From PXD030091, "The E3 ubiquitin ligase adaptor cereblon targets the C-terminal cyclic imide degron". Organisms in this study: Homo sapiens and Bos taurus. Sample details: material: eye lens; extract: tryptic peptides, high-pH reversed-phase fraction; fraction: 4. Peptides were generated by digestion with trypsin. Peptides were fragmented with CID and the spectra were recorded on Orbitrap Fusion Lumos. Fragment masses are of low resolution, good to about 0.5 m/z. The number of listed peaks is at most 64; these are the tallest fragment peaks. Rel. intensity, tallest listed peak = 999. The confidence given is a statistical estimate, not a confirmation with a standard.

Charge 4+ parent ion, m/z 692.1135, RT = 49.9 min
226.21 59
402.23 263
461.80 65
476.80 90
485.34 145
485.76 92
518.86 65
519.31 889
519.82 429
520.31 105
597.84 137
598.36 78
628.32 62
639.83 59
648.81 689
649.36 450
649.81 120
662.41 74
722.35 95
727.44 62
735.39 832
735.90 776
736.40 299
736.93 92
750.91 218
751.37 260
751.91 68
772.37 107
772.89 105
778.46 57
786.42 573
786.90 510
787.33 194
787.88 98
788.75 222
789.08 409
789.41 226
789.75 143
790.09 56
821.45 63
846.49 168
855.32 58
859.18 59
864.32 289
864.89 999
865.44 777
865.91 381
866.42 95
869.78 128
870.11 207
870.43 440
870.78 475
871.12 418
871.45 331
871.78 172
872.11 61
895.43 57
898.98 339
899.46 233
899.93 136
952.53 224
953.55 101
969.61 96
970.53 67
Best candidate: [TMT6plex]-GDYK[TMT6plex]DSGDFGAPQPQVQSVRR
ID confidence: secure
Lower-ranked matches: none found
Molecular formula: C114[13C]8H191N33[15N]2O38
Precursor error: -1.8 ppm
Share of listed intensity explained: 39%
Bonds covered: 8 of 20
Residues the ladder does not order: G1-D2, Y3-K4, S6-D8, P12-Q13, P14-R21
Marked peaks: 864.89: y16++, 519.31: b5++, 735.39: y13++, 648.81: b8++, 786.42: b11++, 789.08: y19+++, 898.98: b13++, 402.23: b2, 751.37: b10++, 952.53: y8-NH3, 597.84: y10++, 953.55: y8-NH3 13C, 969.61: y8, 722.35: b9++, 970.53: y8 13C, 461.80: b4++, 628.32: y5-NH3, 727.44: y6-NH3